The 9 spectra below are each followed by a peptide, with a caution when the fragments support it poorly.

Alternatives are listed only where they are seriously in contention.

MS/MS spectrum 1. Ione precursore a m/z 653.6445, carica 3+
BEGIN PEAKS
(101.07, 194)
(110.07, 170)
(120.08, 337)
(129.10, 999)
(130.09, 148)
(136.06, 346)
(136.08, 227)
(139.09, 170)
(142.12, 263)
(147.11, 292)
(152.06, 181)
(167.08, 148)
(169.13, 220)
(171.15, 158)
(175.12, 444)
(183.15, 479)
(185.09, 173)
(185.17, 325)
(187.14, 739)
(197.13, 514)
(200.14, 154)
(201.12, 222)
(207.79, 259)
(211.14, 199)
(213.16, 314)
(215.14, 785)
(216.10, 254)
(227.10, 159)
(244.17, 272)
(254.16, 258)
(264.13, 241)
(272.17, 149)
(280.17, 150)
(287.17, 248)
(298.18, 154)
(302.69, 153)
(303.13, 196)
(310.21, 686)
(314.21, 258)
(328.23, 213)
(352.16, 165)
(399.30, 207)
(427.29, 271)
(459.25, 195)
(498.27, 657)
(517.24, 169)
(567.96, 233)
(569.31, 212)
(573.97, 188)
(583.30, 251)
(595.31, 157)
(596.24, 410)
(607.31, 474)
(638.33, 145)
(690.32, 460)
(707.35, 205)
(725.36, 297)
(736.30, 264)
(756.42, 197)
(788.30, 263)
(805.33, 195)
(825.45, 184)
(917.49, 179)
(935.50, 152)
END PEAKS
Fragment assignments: 147.11 y1 | 596.24 y5 | 215.14 b2 | 328.23 b3 | 427.29 b4 | 129.10 y1-H2O | 130.09 y1-NH3 | 200.14 y2-H2O | 201.12 y2-NH3 | 287.17 y3-H3PO4 | 498.27 y5-H3PO4 | 569.31 y6-H3PO4 | 736.30 y7-H3PO4 | 517.24 y10-H3PO4²⁺ | 197.13 b2-H2O | 310.21 b3-H2O | 187.14 a2 | 399.30 a4 | 280.17 internal-SPL-H2O | 298.18 internal-SPL | 303.13 internal-TNS | 314.21 internal-TLV
Likeliest peptide: LTLVVTNSPLSS[Phospho]APNS[Phospho]AK [medium]; alternatively LTLVVTNSPLS[Phospho]SAPNS[Phospho]AK [very low]
The peaks do not settle the modification site.
Precursor neutral mass: 1957.912 Da

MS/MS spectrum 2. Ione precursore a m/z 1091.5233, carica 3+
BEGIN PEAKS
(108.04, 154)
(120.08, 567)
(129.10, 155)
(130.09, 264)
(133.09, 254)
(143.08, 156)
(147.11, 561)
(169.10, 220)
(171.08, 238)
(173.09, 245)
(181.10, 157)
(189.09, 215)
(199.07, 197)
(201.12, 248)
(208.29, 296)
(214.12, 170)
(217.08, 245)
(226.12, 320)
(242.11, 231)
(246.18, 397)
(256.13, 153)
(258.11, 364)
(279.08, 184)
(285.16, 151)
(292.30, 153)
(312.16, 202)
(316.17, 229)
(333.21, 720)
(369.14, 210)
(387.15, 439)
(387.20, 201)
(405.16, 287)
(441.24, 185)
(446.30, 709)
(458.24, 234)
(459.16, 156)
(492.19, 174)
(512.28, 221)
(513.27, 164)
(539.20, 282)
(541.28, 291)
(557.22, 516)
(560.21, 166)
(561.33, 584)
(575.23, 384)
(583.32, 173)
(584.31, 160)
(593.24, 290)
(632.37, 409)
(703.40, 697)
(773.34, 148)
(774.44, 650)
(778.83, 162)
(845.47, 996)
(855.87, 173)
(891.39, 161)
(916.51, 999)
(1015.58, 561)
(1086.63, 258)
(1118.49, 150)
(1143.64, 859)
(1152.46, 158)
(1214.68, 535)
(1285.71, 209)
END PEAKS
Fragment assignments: 147.11 y1 | 246.18 y2 | 333.21 y3 | 446.30 y4 | 561.33 y5 | 632.37 y6 | 703.40 y7 | 774.44 y8 | 845.47 y9 | 916.51 y10 | 1015.58 y11 | 1086.63 y12 | 1143.64 y13 | 1214.68 y14 | 1285.71 y15 | 189.09 b2 | 405.16 b4 | 492.19 b5 | 593.24 b6 | 129.10 y1-H2O | 130.09 y1-NH3 | 171.08 b2-H2O | 258.11 b3-H2O | 387.15 b4-H2O | 575.23 b6-H2O | 773.34 b8-H3PO4 | 1152.46 b11-H2O | 143.08 internal-AA | 169.10 internal-PA | 173.09 internal-AT | 199.07 internal-SE-H2O | 201.12 internal-LS | 214.12 internal-AAA | 217.08 internal-SE | 279.08 internal-PT[Phospho] | 285.16 internal-AAAA | 316.17 internal-PAF | 387.20 internal-PAFA | 458.24 internal-PAFAA | 120.08 imm F
Likeliest peptide: STSESTPT[Phospho]PTTPAFAATATSAAGAVAAAAADLSVK [low]; alternatively STSESTPTPTT[Phospho]PAFAATATSAAGAVAAAAADLSVK [very low]; alternatively STSEST[Phospho]PTPTTPAFAATATSAAGAVAAAAADLSVK [very low]
The peaks do not settle the modification site.
Precursor neutral mass: 3271.548 Da

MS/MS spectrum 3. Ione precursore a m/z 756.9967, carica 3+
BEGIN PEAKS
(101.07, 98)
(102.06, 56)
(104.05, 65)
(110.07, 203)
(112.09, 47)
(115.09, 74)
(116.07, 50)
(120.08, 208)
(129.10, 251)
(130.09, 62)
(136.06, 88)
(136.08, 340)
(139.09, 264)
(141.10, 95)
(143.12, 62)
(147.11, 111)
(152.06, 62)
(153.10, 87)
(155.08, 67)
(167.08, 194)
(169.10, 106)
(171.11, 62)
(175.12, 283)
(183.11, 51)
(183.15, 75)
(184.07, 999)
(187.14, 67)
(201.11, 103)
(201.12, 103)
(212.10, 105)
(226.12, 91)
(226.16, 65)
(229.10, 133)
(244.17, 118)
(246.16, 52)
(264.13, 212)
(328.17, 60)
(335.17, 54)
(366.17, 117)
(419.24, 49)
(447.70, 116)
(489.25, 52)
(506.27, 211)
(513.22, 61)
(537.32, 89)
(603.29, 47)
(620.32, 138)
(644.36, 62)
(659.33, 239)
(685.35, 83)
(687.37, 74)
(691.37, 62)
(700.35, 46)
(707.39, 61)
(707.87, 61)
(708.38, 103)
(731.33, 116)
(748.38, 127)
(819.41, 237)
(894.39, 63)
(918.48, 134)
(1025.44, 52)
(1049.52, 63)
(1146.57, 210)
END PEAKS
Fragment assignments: 175.12 y1 | 246.16 y2 | 506.27 y4 | 620.32 y5 | 748.38 y6 | 819.41 y7 | 918.48 y8 | 1049.52 y9 | 1146.57 y10 | 489.25 y4-NH3 | 603.29 y5-NH3 | 167.08 b2-H3PO4 | 264.13 b3-H3PO4 | 335.17 b4-H3PO4 | 731.33 b7-H3PO4 | 366.17 b7-H3PO4²⁺ | 894.39 b8-H3PO4 | 447.70 b8-H3PO4²⁺ | 1025.44 b9-H3PO4 | 513.22 b9-H3PO4²⁺ | 328.17 internal-PMV | 101.07 imm Q | 104.05 imm M | 110.07 imm H | 112.09 imm R-NH3 | 136.08 imm Y
Likeliest peptide: S[Phospho]PPAMQHYMPMVAQNPYAR [high]
Elemental formula: C96H146N27O29PS3; Explained intensity: 42%; Precursor neutral mass: 2267.968 Da; Residues the ladder does not order: S1-M9, P16-Y17

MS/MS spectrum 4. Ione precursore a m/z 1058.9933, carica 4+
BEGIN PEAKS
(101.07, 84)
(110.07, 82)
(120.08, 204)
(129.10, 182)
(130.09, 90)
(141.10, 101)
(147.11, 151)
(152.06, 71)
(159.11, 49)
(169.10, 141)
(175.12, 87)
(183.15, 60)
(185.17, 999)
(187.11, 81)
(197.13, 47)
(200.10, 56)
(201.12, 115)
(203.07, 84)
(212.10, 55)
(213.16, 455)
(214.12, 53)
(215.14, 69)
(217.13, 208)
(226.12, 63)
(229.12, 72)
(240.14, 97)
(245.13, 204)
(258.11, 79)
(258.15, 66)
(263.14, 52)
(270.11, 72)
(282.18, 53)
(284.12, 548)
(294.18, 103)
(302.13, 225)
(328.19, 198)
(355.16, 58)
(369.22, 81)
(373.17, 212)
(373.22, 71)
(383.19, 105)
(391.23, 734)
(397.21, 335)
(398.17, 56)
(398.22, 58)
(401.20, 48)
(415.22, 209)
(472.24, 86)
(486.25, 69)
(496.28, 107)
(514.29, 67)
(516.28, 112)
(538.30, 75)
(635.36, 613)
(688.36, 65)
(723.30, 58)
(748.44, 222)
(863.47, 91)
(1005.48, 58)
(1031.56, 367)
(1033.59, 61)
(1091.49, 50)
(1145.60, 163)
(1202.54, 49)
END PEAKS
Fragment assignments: no ion series assigned
Likeliest peptide: none found
Precursor neutral mass: 4231.944 Da

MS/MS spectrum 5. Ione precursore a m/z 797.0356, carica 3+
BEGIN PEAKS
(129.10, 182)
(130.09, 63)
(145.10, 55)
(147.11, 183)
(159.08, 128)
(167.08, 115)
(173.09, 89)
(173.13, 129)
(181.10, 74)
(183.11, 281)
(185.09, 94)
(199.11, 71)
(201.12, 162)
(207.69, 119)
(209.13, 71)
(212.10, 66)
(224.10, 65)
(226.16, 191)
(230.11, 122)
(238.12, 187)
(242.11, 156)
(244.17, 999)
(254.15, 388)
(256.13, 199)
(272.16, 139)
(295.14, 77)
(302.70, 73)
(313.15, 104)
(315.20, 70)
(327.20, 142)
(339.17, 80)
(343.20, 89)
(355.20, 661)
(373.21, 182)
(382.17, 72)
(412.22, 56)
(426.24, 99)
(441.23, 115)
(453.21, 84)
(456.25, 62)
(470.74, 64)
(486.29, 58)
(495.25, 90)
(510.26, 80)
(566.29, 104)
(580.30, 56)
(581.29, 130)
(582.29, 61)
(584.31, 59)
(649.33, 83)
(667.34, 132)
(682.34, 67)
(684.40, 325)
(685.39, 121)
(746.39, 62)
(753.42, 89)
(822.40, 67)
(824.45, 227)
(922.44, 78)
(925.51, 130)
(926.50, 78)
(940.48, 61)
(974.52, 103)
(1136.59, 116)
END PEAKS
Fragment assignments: 147.11 y1 | 244.17 y2 | 373.21 y3 | 486.29 y4 | 684.40 y6 | 201.12 b2 | 272.16 b3 | 343.20 b4 | 129.10 y1-H2O | 130.09 y1-NH3 | 226.16 y2-H2O | 355.20 y3-H2O | 753.42 y7-H3PO4 | 824.45 y8-H3PO4 | 453.21 y8-NH3²⁺ | 925.51 y9-H3PO4 | 183.11 b2-H2O | 254.15 b3-H2O | 412.22 b5-H2O | 584.31 b7-H2O | 940.48 b11-H2O | 173.13 a2 | 315.20 a4 | 145.10 internal-TA-CO | 159.08 internal-SA | 167.08 internal-PS-H2O | 173.09 internal-TA | 181.10 internal-TP-H2O | 185.09 internal-PS | 199.11 internal-TP | 212.10 internal-SAA-H2O | 230.11 internal-SAA | 238.12 internal-PSA-H2O | 256.13 internal-PSA | 426.24 internal-PSAVA | 441.23 internal-PTLE | 685.39 y6+i | 926.50 y9-H3PO4+i
Likeliest peptide: LSAASTATPSAVAS[Phospho]ATAS[Phospho]PTLEPK [low]; alternatively LSAASTAT[Phospho]PSAVASATAS[Phospho]PTLEPK [very low]; alternatively LSAASTATPS[Phospho]AVASATAS[Phospho]PTLEPK [very low]
The peaks do not settle the modification site.
Precursor neutral mass: 2388.085 Da

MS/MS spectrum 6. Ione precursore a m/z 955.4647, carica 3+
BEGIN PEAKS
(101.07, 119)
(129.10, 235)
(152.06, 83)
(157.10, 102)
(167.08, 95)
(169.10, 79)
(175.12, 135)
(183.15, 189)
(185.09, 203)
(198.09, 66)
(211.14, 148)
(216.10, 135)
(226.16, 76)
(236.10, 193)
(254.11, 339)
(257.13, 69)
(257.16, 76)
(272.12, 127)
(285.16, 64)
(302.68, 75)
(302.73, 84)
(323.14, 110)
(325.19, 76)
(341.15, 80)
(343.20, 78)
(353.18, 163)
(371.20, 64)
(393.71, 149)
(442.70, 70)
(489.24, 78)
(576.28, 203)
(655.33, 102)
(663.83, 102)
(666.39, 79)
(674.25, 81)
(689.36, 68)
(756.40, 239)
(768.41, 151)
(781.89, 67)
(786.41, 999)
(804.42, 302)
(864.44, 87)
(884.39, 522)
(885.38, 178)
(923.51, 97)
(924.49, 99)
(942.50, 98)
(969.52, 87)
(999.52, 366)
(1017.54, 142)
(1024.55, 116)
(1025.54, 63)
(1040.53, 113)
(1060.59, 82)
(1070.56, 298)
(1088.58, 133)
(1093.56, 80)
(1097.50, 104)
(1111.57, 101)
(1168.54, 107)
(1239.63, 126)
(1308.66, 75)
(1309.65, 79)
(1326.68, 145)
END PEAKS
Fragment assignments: 175.12 y1 | 674.25 y6 | 884.39 y8 | 442.70 y8²⁺ | 1097.50 y11 | 1168.54 y12 | 226.16 b2 | 666.39 b6 | 923.51 b8 | 1024.55 b9 | 1111.57 b10 | 1239.63 b11 | 1326.68 b12 | 663.83 b12²⁺ | 489.24 y5-H3PO4 | 576.28 y6-H3PO4 | 689.36 y7-H3PO4 | 786.41 y8-H3PO4 | 393.71 y8-H3PO4²⁺ | 942.50 y10-H3PO4 | 999.52 y11-H3PO4 | 1070.56 y12-H3PO4 | 325.19 b6-NH3²⁺ | 1093.56 b10-H2O | 1308.66 b12-H2O | 1309.65 b12-NH3 | 655.33 b12-NH3²⁺ | 129.10 internal-GV-CO | 157.10 internal-GV | 167.08 internal-SP-H2O | 183.15 internal-PL-CO | 185.09 internal-SP | 198.09 internal-SQ-H2O | 211.14 internal-PL | 216.10 internal-SQ | 254.11 internal-SPS-H2O | 257.13 internal-QQ | 272.12 internal-SPS | 285.16 internal-VAGG | 371.20 internal-PSSV | 101.07 imm Q | 885.38 y8+i | 1025.54 b9+i
Likeliest peptide: KPLAQQQETSQSPSSVAGGVPLSGTSS[Phospho]R [very low]; alternatively KPLAQQQETSQSPSSVAGGVPLSGT[Phospho]SSR [very low]; alternatively KPLAQQQETSQSPSSVAGGVPLSGTS[Phospho]SR [very low]; alternatively KPLAQQQETSQSPSSVAGGVPLS[Phospho]GTSSR [very low]
The peaks do not settle the modification site.
Precursor neutral mass: 2863.372 Da

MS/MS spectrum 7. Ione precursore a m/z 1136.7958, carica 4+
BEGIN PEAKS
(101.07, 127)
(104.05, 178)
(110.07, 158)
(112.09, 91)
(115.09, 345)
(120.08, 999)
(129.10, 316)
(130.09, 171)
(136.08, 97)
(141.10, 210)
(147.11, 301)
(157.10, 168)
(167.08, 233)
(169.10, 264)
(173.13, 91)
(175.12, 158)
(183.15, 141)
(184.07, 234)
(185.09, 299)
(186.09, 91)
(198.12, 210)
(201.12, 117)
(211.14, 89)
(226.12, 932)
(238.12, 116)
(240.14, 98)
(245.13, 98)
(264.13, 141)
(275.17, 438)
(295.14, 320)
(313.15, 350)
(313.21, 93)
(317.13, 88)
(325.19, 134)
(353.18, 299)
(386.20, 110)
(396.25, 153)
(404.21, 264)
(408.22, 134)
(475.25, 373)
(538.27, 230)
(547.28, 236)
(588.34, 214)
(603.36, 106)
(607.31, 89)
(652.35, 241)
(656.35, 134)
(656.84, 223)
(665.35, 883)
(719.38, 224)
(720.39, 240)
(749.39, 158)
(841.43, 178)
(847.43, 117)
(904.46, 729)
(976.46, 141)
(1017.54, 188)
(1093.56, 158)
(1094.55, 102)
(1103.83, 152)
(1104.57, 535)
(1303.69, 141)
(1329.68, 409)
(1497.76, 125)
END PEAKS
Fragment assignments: no ion series assigned
Likeliest peptide: not identified
Precursor neutral mass: 4543.154 Da

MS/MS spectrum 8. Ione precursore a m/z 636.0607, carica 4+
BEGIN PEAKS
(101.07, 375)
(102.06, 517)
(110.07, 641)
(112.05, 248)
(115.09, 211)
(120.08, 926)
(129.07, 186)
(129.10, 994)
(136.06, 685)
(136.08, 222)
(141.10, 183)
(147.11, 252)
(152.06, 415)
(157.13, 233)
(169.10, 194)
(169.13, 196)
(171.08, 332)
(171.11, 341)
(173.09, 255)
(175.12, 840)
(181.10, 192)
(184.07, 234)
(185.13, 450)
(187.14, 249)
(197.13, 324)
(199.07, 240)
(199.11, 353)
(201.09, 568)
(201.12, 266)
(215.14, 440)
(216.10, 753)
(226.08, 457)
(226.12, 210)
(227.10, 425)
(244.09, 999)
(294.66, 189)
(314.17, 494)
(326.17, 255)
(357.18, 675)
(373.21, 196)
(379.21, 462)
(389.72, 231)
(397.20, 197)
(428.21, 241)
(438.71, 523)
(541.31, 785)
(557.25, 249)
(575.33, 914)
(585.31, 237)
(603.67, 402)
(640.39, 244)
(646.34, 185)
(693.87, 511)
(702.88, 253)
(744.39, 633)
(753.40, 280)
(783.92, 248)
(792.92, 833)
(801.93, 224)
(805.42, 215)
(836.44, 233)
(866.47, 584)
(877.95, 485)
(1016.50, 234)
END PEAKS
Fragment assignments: no ion series assigned
Likeliest peptide: not identified
Precursor neutral mass: 2540.214 Da

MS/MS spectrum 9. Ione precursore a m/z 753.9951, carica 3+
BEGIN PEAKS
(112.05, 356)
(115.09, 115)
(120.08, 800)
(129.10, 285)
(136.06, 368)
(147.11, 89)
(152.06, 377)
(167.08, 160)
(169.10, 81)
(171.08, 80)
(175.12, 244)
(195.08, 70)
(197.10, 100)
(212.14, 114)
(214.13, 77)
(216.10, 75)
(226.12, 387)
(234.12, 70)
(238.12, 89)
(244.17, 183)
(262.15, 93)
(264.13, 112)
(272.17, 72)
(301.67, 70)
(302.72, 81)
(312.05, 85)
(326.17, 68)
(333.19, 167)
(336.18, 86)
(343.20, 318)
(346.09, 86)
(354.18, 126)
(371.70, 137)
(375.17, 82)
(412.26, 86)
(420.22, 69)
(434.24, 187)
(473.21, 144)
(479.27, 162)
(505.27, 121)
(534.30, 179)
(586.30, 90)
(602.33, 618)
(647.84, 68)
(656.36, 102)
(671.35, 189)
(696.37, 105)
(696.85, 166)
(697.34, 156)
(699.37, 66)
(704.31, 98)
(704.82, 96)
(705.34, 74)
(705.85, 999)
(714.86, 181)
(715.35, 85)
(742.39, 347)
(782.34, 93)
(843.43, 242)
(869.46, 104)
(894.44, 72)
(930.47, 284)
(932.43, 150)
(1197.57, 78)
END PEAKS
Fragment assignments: no ion series assigned
Likeliest peptide: unknown
Precursor neutral mass: 2258.963 Da

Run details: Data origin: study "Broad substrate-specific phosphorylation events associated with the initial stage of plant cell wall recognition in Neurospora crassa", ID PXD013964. The specimen is from Neurospora crassa. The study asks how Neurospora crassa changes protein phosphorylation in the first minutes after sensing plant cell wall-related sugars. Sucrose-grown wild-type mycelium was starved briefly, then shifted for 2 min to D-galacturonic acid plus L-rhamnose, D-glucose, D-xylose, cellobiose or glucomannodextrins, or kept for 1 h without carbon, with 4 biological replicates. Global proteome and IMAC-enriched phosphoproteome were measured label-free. The experiment used Q Exactive as its mass spectrometer.